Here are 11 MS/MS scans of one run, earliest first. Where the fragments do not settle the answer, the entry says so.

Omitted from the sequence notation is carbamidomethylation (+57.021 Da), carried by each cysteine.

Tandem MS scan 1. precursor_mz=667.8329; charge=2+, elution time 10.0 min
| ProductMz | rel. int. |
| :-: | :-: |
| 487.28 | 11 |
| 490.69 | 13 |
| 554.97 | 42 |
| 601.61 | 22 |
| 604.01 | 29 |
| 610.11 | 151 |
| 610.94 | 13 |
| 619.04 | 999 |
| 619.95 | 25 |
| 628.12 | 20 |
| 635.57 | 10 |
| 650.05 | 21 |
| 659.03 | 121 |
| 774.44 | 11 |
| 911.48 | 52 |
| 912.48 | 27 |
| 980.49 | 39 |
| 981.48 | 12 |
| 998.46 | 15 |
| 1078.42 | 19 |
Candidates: {"KKS(+79.97)HTGEAAAVR": "90%"}
Fragment annotation:
ion	m/z
prec-H3PO4^2	619.04
prec-H2O^2	659.03
y9	911.48
y11-H3PO4^2	554.97
y10-H3PO4	980.49
y11^2	604.01
y9 M+1	912.48
y10-H3PO4 M+1	981.48
y5	487.28

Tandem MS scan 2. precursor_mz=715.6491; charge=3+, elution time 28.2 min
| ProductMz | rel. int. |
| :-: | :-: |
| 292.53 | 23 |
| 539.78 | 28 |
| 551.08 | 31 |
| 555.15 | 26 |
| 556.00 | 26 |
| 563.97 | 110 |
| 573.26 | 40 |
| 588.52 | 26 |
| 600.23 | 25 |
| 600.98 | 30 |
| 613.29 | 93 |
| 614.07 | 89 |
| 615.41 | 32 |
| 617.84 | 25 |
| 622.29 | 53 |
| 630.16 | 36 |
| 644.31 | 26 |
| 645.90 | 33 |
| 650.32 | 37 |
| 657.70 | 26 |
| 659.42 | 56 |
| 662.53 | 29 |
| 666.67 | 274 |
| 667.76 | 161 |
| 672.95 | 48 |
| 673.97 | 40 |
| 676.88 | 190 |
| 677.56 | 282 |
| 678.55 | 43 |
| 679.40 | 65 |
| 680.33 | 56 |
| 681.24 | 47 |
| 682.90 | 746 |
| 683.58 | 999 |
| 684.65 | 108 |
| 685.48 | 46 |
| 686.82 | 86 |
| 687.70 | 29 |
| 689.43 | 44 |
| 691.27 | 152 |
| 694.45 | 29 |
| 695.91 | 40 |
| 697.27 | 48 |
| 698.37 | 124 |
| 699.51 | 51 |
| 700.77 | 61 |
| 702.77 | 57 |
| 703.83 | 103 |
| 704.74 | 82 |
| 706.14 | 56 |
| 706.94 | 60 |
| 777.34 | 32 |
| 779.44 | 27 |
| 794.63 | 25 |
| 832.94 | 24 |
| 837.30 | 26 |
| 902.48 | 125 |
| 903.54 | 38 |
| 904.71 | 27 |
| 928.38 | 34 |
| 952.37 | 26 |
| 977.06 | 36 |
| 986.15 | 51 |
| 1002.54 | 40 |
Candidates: {"RRASMCSGGT(+79.97)VGEQQGLDR": "55%", "RRAS(+79.97)MCSGGTVGEQQGLDR": "20%", "RRASMCS(+79.97)GGTVGEQQGLDR": "15%"}
Too few site-determining ions to place the modification firmly.
Fragment annotation (first sequence):
ion	m/z
prec-H3PO4^3	682.90
b13-H3PO4^2	666.67
y8	902.48
y6-H2O	698.37
b10-H2O^2	563.97
y6-H2O M+1	699.51
y8 M+1	903.54
b15-H3PO4^2	794.63

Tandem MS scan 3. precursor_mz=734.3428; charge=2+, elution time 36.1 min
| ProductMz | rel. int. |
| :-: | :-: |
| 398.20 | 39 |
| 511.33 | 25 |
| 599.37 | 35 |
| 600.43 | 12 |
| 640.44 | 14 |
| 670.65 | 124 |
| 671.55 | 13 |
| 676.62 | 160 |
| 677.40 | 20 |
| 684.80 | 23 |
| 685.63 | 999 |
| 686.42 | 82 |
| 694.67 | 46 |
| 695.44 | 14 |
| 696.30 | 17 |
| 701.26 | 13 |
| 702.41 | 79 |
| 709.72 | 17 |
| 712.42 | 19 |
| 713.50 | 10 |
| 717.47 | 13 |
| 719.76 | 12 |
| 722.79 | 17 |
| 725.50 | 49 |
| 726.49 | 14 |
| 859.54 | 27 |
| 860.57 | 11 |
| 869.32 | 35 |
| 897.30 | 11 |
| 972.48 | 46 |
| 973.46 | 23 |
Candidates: {"RAS(+79.97)TIEMPQQAR": "50%", "RAST(+79.97)IEMPQQAR": "40%"}
Too few site-determining ions to place the modification firmly.
Fragment annotation (first sequence):
ion	m/z
prec-H3PO4^2	685.63
prec-H2O^2	725.50
y8	972.48
b4-H3PO4	398.20
y5	599.37
b7	869.32
y7	859.54
b5-H3PO4	511.33
y8 M+1	973.46
b6-H3PO4	640.44
y5 M+1	600.43
y7 M+1	860.57

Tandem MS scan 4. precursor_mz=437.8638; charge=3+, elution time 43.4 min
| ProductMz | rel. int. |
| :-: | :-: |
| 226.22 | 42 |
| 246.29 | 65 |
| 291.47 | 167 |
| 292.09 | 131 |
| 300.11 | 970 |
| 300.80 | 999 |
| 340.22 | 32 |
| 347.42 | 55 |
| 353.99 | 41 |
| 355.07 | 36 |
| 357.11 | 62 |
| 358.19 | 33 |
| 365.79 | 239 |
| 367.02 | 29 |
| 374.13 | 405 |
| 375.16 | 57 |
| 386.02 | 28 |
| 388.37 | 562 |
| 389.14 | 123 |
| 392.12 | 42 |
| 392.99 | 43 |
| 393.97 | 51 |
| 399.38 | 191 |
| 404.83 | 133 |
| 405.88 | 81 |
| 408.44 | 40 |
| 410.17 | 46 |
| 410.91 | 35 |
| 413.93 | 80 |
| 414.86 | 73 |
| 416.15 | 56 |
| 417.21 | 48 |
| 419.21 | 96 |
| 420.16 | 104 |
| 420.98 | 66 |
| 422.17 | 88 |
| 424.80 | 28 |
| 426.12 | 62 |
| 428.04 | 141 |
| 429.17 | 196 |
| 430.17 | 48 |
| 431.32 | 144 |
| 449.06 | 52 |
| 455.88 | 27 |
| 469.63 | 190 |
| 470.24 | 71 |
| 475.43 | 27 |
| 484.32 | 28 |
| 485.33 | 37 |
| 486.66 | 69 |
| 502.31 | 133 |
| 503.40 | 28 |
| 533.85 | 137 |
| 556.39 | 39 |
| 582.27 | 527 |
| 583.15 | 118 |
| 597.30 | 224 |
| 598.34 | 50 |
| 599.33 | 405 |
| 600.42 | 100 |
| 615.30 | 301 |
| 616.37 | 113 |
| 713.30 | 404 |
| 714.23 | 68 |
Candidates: {"AS(+79.97)TIEMPQQAR": "70%", "AST(+79.97)IEMPQQAR": "30%"}
Too few site-determining ions to place the modification firmly.
Fragment annotation (first sequence):
ion	m/z
y5^2	300.11
b5	582.27
y3	374.13
y5	599.33
b6	713.30
b6-H3PO4	615.30
y6^2	365.79
b8^2	469.63
b9^2	533.85
y4	502.31
b5 M+1	583.15
b6-H3PO4 M+1	616.37
y5 M+1	600.42
b6 M+1	714.23
y3 M+1	375.16
b3	340.22
y4 M+1	503.40

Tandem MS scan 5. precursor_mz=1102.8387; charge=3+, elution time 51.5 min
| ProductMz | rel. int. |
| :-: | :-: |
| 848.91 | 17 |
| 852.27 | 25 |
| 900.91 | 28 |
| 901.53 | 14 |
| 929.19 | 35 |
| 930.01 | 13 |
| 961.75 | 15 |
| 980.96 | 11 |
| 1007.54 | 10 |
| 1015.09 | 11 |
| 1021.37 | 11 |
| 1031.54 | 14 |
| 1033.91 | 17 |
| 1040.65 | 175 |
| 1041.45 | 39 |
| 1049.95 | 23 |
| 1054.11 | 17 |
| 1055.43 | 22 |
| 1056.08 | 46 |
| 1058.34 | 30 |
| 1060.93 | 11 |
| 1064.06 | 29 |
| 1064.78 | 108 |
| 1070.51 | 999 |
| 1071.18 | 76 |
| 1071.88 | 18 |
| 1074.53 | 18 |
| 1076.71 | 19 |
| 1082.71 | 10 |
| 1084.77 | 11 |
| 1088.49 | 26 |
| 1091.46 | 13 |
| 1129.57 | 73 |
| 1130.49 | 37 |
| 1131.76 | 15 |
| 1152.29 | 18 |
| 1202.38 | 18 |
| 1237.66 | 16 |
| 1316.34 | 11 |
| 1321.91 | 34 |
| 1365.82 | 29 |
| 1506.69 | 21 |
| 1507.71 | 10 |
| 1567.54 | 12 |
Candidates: {"TSTQCSPLESTGTRPPRPGS(+79.97)PQACPNSSLR": "90%"}
Fragment annotation:
ion	m/z
prec-H3PO4^3	1070.51
b20-H3PO4^2	1040.65
y10	1129.57
y10 M+1	1130.49
b17^2	929.19
y24^2	1321.91
y19^2	1058.34
y16^2	900.91
b14	1506.69
b14 M+1	1507.71

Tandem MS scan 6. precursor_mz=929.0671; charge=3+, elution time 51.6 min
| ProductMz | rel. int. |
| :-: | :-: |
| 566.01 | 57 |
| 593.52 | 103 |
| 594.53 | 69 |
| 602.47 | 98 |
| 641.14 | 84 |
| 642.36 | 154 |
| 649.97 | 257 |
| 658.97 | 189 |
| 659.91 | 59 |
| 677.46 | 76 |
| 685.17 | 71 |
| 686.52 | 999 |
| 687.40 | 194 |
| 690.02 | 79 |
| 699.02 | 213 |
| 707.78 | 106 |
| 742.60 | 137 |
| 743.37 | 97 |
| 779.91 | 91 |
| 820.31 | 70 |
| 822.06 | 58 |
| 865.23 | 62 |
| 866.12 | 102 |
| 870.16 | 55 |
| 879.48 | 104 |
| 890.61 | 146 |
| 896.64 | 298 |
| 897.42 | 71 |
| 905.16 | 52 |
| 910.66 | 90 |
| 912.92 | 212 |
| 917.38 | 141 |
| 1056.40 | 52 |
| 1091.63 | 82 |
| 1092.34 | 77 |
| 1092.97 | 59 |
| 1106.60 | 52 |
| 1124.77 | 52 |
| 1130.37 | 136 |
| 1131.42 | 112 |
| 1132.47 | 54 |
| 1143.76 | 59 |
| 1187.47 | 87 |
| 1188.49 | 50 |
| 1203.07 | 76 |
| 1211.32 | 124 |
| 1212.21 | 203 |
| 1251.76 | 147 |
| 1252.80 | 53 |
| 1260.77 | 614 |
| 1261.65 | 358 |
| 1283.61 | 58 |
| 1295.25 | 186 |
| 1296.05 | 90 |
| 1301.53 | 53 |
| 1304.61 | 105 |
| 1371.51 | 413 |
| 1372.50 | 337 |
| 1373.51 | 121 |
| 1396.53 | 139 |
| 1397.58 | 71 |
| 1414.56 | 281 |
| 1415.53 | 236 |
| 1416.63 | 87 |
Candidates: {"SRTLS(+79.97)QSSESGTLPSGPPGHTM(+15.99)EVSC": "25%", "SRTLSQS(+79.97)SESGTLPSGPPGHTM(+15.99)EVSC": "20%", "SRTLSQSS(+79.97)ESGTLPSGPPGHTM(+15.99)EVSC": "20%", "S(+79.97)RTLSQSSESGTLPSGPPGHTM(+15.99)EVSC": "10%", "something unlisted": "25%"}
Too few site-determining ions to place the modification firmly.
Fragment annotation (first sequence):
ion	m/z
y13^2	686.52
b24^2	1260.77
y13	1371.51
y13 M+1	1372.50
prec-H3PO4^3	896.64
b13	1414.56
b13 M+1	1415.53
b13-H3PO4^2	658.97
b25-H2O^2	1295.25
b13-H2O	1396.53
y10	1130.37
y10 M+1	1131.42
b13^2 or b14-H3PO4^2	707.78
y7	879.48
b12-H3PO4^2	602.47
y11	1187.47
y5	641.14
y13-H2O^2	677.46
y17^2	865.23
b12-H2O	1283.61
y16^2	822.06
b12	1301.53
b9	1056.40
b19-H3PO4^2	905.16
y11 M+1	1188.49

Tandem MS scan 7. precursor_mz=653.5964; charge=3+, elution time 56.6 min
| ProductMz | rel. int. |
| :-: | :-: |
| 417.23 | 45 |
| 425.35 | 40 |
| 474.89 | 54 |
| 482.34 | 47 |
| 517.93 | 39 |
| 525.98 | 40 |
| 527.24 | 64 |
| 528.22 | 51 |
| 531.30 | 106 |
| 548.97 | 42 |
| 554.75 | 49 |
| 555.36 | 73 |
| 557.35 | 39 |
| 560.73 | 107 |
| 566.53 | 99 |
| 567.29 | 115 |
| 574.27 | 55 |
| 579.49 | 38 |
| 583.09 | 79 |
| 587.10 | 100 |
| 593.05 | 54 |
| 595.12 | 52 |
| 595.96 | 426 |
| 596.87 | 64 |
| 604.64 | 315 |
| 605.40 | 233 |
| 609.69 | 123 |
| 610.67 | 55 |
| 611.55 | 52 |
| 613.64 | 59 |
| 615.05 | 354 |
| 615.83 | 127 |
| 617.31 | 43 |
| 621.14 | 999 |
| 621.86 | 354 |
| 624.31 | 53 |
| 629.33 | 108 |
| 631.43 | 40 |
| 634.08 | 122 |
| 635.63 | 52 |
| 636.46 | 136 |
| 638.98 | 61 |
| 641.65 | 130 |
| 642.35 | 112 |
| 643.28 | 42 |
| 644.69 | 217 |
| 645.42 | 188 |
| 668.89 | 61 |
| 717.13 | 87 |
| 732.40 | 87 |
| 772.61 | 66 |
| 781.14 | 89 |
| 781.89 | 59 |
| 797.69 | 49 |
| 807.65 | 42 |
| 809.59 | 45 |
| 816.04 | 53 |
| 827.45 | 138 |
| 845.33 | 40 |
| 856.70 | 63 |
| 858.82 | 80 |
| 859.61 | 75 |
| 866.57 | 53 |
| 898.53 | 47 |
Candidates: {"(-17.03)-QASEQNWANYS(+79.97)AEQNR": "55%", "(-17.03)-QASEQNWANY(+79.97)SAEQNR": "40%"}
Too few site-determining ions to place the modification firmly.
Fragment annotation (first sequence):
ion	m/z
prec-H3PO4^3	621.14
b7	827.45
y8^2	531.30
y9^2	566.53
y12^2	781.14
y11^2	717.13
b5	527.24
y3	417.23
y5	617.31

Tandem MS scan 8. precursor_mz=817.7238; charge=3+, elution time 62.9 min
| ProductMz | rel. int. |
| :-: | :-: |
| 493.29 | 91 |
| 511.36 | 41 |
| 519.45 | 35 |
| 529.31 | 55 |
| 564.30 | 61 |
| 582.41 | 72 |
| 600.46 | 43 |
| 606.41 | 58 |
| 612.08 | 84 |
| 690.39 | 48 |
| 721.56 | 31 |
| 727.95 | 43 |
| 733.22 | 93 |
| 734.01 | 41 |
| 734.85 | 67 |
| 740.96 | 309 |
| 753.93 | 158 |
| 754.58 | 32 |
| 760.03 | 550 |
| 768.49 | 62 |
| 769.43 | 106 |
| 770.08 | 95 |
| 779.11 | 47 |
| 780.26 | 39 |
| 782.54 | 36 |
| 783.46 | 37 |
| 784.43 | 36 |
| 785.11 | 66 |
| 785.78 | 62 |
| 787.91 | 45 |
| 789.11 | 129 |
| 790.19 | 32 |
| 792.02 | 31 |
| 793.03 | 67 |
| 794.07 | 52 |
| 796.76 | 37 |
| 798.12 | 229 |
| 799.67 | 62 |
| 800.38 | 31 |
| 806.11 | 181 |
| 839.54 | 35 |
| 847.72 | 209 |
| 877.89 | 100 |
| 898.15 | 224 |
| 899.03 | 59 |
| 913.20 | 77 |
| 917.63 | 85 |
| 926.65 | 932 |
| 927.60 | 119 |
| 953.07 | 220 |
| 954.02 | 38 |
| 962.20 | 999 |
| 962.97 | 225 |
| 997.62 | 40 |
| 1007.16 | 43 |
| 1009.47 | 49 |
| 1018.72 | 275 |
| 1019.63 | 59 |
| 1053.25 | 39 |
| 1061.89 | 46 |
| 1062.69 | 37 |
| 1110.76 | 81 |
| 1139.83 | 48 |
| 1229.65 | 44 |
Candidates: {"SSGPSLAGTVESRPQT(+79.97)PLSEASGR": "95%"}
Fragment annotation:
ion	m/z
y18^2	962.20
y17^2	926.65
y22^3	760.03
y21^3	740.96
y19^2	1018.72
y14^2	798.12
y16^2	898.15
y18-H2O^2	953.07
y15^2	847.72
y14-H2O^2 or y23^3	789.11
b16-H3PO4^2	769.43
y13^2	733.22
y11^2 or y17-H2O^3	612.08
y21^2 or b22^2	1110.76
y18-H3PO4^2	913.20
b6	529.31
b13	1229.65
b15^2	727.95

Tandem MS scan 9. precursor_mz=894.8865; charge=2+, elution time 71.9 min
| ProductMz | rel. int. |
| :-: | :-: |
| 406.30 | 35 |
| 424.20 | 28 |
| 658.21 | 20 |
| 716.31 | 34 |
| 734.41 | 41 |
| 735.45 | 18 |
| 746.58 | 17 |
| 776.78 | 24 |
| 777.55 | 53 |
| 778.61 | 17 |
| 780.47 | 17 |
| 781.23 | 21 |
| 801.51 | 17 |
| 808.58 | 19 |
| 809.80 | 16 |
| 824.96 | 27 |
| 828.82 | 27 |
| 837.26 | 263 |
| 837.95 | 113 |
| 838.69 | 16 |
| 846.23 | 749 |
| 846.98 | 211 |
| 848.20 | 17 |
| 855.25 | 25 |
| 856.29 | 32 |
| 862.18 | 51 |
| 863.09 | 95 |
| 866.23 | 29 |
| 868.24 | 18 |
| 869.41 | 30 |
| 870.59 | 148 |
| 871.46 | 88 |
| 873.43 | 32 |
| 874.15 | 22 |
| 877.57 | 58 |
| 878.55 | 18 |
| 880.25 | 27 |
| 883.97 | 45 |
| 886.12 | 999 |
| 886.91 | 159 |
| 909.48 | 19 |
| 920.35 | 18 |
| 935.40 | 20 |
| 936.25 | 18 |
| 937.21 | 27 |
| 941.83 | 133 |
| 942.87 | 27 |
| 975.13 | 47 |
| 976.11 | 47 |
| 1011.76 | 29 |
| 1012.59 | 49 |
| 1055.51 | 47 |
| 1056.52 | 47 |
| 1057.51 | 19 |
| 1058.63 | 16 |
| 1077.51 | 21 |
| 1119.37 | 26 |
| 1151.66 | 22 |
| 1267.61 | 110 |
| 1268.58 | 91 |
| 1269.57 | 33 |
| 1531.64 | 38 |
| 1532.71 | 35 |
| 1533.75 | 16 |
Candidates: {"RTPS(+79.97)PDYDLYYYR": "80%", "RT(+79.97)PSPDYDLYYYR": "5%"}
Too few site-determining ions to place the modification firmly.
Fragment annotation (first sequence):
ion	m/z
prec-H2O^2	886.12
prec-H3PO4^2	846.23
y9	1267.61
y9 M+1	1268.58
y5	777.55
b8	1012.59
y7	1055.51
b6	734.41
y11	1531.64
y11 M+1	1532.71
b6-H2O	716.31
a7	869.41
b4-H3PO4	424.20
b6 M+1	735.45
y5 M+1	778.61

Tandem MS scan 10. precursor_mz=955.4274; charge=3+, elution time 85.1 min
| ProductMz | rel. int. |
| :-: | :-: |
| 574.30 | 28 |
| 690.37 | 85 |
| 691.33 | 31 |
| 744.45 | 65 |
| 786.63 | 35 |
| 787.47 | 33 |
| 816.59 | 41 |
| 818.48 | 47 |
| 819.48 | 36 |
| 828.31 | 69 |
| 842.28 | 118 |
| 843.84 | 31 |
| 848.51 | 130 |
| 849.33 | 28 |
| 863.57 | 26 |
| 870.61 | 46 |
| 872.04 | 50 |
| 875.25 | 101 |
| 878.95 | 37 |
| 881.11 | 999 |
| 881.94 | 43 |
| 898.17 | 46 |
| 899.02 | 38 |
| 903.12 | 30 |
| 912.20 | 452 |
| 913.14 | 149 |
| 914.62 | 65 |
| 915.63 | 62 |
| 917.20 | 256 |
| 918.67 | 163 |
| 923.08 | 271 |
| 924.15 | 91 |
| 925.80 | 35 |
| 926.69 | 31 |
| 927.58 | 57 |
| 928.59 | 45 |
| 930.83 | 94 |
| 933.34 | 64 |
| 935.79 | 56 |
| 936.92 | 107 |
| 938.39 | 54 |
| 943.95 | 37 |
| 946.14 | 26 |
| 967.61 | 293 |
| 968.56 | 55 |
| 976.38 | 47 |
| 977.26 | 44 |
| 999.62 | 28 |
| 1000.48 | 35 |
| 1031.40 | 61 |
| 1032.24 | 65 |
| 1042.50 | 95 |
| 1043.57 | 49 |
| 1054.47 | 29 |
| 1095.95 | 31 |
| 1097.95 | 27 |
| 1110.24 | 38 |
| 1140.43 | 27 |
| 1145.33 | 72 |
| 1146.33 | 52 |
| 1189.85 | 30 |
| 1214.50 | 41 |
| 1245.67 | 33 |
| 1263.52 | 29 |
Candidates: {"(-17.03)-QIPSS(+79.97)PLQQPAS(+79.97)PNHPGDSPLPTEAR": "50%", "(-17.03)-QIPS(+79.97)SPLQQPAS(+79.97)PNHPGDSPLPTEAR": "15%", "(-17.03)-QIPSS(+79.97)PLQQPASPNHPGDS(+79.97)PLPTEAR": "10%", "(-17.03)-QIPS(+79.97)S(+79.97)PLQQPASPNHPGDSPLPTEAR": "5%", "something unlisted": "20%"}
Too few site-determining ions to place the modification firmly.
Fragment annotation (first sequence):
ion	m/z
y24^3	881.11
y17^2 or b16^2	912.20
y9-H2O or y18-NH3^2	967.61
prec-H3PO4^3	923.08
y25^3	918.67
y10 or b9	1042.50
y14^2	744.45
y8	870.61

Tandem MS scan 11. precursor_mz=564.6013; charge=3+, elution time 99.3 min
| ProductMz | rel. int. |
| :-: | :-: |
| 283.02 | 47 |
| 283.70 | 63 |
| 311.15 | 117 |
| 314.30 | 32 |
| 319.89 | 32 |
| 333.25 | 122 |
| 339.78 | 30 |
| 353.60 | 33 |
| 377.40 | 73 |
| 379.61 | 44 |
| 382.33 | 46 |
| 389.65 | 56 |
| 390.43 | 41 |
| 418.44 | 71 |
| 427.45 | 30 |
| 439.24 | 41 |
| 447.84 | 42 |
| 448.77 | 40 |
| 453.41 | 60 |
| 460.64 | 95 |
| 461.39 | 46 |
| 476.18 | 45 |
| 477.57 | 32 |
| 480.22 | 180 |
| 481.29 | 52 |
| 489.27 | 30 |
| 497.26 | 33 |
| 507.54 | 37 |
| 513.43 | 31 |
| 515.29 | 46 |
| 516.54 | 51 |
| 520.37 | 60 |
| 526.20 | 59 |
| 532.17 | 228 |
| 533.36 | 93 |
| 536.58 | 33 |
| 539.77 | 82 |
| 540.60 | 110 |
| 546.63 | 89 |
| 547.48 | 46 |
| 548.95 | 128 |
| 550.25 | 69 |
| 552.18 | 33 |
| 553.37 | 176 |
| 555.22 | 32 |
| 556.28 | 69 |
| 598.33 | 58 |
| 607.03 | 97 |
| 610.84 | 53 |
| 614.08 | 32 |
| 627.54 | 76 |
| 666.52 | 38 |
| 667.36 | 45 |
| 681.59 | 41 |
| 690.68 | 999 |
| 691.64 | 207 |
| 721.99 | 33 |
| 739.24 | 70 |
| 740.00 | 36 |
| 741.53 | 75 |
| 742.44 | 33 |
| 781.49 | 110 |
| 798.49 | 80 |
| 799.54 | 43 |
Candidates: {"GKGSS(+79.97)GLNLGNFFASR": "50%", "GKGS(+79.97)SGLNLGNFFASR": "50%"}
Too few site-determining ions to place the modification firmly.
Fragment annotation (first sequence):
ion	m/z
prec-H3PO4^3	532.17
y4 or b5-NH3	480.22
y3	333.25
b8 or y7-NH3	781.49
b12^2	607.03
y7	798.49
y5	627.54
y6	741.53
y7 M+1	799.54
b5	497.26
y6 M+1	742.44
b10-H3PO4^2	427.45

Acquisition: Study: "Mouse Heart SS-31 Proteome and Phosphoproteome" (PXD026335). Taxonomy: Mus musculus. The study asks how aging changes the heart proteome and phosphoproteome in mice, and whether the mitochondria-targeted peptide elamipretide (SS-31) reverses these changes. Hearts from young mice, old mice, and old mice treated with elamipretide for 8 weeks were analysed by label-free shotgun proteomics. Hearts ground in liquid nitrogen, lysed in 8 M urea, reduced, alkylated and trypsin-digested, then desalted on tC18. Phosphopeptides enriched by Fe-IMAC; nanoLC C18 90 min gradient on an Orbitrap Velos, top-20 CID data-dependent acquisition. Recorded for this sample: material: heart; extract: phosphopeptide enrichment (Fe-IMAC); method: LTQ Orbitrap Velos, CID ion trap MS/MS. Proteolytic enzyme: trypsin. Fragmentation = CID. The fragment scans are low resolution (about ±0.5 m/z).